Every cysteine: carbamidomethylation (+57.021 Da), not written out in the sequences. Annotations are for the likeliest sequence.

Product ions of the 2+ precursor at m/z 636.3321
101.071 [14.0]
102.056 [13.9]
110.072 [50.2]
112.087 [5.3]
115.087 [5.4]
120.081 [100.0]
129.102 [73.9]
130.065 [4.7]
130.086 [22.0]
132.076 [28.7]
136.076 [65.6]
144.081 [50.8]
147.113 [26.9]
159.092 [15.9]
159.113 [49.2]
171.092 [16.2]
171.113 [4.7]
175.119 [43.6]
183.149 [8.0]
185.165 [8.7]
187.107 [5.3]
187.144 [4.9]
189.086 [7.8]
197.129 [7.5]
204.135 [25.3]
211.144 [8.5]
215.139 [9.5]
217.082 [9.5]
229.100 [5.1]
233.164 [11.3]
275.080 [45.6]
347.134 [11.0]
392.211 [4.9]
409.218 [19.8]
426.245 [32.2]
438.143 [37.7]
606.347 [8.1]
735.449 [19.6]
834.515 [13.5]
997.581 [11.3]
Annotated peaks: 175.119 y1 +R | 426.245 y4 +PPG | 735.449 y7 +VPL | 834.515 y8 +V | 997.581 y9 +Y | 275.080 b2 +NC | 438.143 b3 +Y | 409.218 y4-NH3 | 112.087 imm. R-NH3 | 136.076 imm. Y
Sequence: NCYVVPLPPGR (0.99)
Modified residues: only the fixed ones; Calculated mass: 1270.6492 Da; Error: +0.3 ppm; Intensity explained: 32%; Bond coverage: 5 of 10; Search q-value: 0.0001

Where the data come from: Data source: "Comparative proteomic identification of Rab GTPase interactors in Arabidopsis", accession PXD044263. The specimen is from Arabidopsis thaliana. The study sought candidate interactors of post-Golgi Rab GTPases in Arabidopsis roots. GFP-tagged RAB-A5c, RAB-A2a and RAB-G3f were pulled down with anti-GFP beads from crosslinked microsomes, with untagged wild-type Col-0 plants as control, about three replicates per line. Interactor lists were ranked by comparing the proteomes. Conditions of this sample: strain: Col-0; material: roots; treatment: naphthyl acetic acid; dose: 5 µM; time: 3 days after treatment (17 days growth); medium: 0.3x Murashige and Skoog, 1% sucrose, liquid; extract: anti-GFP co-immunoprecipitation of crosslinked microsomes. Proteins were digested with trypsin. The peptides were measured on Q Exactive.